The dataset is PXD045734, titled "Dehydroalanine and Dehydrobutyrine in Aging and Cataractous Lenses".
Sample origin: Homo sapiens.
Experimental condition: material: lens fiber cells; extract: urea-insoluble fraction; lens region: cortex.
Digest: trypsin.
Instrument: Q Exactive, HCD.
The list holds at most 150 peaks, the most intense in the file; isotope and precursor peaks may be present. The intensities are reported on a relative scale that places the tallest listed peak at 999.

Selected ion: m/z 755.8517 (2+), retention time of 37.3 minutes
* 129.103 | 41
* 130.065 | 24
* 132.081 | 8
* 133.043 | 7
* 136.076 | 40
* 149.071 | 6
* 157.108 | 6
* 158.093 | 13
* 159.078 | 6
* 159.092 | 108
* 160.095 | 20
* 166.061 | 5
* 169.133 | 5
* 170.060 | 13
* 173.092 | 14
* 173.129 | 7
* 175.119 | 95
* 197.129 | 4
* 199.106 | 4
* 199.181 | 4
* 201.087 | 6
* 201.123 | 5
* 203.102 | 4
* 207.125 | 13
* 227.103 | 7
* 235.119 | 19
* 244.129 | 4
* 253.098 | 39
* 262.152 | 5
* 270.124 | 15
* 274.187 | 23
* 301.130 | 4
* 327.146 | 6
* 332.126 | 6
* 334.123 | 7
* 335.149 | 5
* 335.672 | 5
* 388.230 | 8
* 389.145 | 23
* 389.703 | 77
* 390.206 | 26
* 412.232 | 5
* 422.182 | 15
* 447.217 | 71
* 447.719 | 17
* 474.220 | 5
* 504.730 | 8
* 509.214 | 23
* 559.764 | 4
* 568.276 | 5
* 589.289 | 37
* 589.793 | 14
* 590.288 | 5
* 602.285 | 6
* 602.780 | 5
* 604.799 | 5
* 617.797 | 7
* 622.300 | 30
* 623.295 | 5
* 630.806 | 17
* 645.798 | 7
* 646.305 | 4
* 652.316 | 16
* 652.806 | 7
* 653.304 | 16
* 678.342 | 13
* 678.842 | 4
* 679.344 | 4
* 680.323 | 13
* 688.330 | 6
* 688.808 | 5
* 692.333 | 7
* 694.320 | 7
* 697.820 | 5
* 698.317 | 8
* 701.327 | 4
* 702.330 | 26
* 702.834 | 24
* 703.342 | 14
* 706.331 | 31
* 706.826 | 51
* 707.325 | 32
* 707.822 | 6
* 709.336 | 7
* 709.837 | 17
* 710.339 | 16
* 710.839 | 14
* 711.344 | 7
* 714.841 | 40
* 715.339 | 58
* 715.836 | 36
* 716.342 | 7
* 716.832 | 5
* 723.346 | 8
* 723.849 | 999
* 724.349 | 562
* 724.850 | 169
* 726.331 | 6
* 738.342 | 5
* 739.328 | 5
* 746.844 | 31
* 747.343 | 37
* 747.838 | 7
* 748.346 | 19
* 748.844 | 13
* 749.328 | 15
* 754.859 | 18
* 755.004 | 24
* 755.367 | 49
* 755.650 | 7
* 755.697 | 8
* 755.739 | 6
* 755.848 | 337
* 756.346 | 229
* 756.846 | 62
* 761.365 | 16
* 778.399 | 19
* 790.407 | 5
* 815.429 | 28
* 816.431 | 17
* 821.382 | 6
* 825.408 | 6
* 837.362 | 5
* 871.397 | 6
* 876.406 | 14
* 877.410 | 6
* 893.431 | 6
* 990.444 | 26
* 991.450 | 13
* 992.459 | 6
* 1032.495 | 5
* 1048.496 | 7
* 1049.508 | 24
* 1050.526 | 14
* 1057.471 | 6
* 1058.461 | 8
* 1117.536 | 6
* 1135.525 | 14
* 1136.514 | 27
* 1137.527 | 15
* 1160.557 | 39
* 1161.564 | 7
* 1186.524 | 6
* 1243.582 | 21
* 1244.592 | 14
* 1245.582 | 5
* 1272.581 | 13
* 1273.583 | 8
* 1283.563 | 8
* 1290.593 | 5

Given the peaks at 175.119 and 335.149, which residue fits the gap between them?
Gap of 160.030 observed, consistent with residue mass 160.031 for cysteine (C) with carbamidomethylation.

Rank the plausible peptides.
WM(ox)GLNDRLSSC(cam)R - 0.99

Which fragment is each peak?
133.043 = C(cam) immonium, 157.108 = y1-H2O, 158.093 = y1-NH3, 159.092 = W immonium, 160.095 = W immonium M+1, 175.119 = y1, 270.124 = b2-CH4SO, 327.146 = b3-CH4SO, 334.123 = b2, 335.149 = y2, 389.703 = y6²⁺, 390.206 = y6²⁺ M+1, 422.182 = y3, 447.217 = y7²⁺, 447.719 = y7²⁺ M+1, 509.214 = y4, 589.289 = y10²⁺, 589.793 = y10²⁺ M+1, 622.300 = y5, 723.849 = prec-CH4SO²⁺, 724.349 = prec-CH4SO²⁺ M+1, 724.850 = prec-CH4SO²⁺ M+2, 746.844 = prec-H2O²⁺, 747.343 = prec-NH3²⁺, 747.838 = prec-NH3²⁺ M+1, 755.848 = prec²⁺, 756.346 = prec²⁺ M+1, 756.846 = prec²⁺ M+2, 778.399 = y6, 876.406 = y7-NH3, 877.410 = y7-NH3 M+1, 893.431 = y7, 990.444 = y8-NH3, 991.450 = y8-NH3 M+1, 992.459 = y8-NH3 M+2, 1160.557 = y10-NH3, 1161.564 = y10-NH3 M+1, 1272.581 = b11-CH4SO, 1273.583 = b11-CH4SO M+1